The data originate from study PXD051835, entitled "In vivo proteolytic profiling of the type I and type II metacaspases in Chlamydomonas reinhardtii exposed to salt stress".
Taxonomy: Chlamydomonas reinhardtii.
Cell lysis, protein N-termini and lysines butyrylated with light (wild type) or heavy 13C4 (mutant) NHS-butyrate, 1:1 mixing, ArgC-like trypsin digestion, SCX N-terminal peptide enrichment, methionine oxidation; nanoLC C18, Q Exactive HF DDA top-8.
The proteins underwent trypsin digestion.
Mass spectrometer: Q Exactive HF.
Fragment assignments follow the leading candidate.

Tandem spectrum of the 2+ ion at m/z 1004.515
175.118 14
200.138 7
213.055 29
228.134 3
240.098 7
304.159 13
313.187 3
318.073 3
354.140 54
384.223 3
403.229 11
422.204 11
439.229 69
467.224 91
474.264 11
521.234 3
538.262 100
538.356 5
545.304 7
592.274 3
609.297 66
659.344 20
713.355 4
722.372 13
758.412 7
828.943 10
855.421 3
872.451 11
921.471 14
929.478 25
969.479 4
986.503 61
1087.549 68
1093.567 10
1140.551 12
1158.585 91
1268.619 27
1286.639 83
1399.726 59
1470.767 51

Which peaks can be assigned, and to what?
- y1 +R, 175.118
- y2 +E, 304.159
- y3 +V, 403.229
- y4 +A, 474.264
- y5 +A, 545.304
- y6 +N, 659.344
- y7 +V, 758.412
- y8 +N, 872.451
- y9 +G, 929.478
- y10 +G, 986.503
- y11 +T, 1087.549
- y12 +A, 1158.585
- y13 +Q, 1286.639
- y14 +L, 1399.726
- y15 +A, 1470.767
- b2 +[Gln->pyro-Glu]-QQ, 240.098
- b3 +N, 354.140
- b4 +I, 467.224
- b5 +A, 538.262
- b6 +A, 609.297
- b7 +L, 722.372
- b9 +QA, 921.471
- y8-NH3, 855.421
- y10-NH3, 969.479
- y13-H2O, 1268.619
- b5-NH3, 521.234
- b6-NH3, 592.274
- a4, 439.229
- int(NI-CO), 200.138
- int(NI), 228.134
- int(ALQ), 313.187
- int(AALQ), 384.223

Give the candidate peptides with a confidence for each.
[Gln->pyro-Glu]-QQNIAALQATGGNVNAAVER
Probability: 99%
Other possibilities: -

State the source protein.
Ubiquilin (CHLRE_15g637100v5, A0A2K3CWJ7), residues 602 to 621.